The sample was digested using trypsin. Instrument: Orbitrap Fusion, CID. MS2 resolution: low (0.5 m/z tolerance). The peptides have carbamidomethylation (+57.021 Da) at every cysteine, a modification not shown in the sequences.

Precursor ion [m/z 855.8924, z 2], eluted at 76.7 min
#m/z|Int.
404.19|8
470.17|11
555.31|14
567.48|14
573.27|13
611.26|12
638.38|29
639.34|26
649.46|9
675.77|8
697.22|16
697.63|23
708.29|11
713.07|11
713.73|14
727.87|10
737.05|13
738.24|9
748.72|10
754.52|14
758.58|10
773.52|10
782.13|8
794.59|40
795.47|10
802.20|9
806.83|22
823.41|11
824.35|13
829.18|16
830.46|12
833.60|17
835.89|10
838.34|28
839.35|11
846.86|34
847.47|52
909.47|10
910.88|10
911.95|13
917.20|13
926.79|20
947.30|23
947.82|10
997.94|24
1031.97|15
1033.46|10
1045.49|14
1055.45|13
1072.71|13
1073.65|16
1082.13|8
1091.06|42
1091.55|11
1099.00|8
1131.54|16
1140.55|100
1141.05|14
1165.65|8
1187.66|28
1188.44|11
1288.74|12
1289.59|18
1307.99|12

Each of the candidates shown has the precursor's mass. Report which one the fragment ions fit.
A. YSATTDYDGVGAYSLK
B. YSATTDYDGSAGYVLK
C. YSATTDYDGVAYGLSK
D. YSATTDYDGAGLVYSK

C
How many b and y ions match? 11 for A, 9 for B, 14 for C and 10 for D.

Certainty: 99%
Peaks accounted for: 404.19: y4, 567.48: y5, 611.26: a6, 638.38: y6, 639.34: b6, 794.59: y8, 795.47: y8 isotope, 846.86: parent-H2O²⁺, 909.47: y9, 1072.71: y10, 1073.65: b10, 1187.66: y11, 1288.74: y12, 1289.59: b12-H2O